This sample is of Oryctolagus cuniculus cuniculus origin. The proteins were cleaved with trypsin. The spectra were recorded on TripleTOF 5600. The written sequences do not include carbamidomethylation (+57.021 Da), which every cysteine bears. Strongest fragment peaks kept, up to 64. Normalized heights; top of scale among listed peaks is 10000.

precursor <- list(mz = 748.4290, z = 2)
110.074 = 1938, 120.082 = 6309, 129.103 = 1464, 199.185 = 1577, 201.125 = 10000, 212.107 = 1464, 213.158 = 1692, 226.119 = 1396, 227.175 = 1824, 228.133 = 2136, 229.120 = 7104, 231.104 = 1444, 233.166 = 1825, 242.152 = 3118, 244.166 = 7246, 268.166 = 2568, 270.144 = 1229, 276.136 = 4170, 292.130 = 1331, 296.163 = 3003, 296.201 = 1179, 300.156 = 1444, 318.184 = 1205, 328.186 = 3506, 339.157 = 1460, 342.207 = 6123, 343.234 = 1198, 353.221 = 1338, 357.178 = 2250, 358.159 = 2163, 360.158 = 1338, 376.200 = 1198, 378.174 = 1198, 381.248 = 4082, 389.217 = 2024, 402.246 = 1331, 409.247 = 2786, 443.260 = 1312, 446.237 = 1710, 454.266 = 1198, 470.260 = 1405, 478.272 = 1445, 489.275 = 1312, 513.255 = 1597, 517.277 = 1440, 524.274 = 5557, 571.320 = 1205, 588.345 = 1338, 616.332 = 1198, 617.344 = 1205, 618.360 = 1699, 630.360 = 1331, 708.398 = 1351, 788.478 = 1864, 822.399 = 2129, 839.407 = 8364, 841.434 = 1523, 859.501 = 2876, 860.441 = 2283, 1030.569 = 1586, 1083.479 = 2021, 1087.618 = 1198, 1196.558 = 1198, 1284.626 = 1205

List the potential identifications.
(pyro)-QALLDIAGLFQVPK
Confidence: high, 99%

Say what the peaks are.
120.082 immonium F | 129.103 y1-H2O | 242.152 internal IAG | 244.166 y2 | 268.166 a3 | 296.163 b3 | 300.156 internal DIA | 318.184 internal GLF | 342.207 internal LLD | 343.234 y3 | 357.178 internal DIAG | 381.248 a4 | 389.217 internal LFQ | 409.247 b4 | 454.266 y4-NH3 | 524.274 b5 | 618.360 y5 | 708.398 b7 | 788.478 y7 | 859.501 y8 | 1087.618 y10

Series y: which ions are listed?
y2, y3, y5, y7, y8 and y10.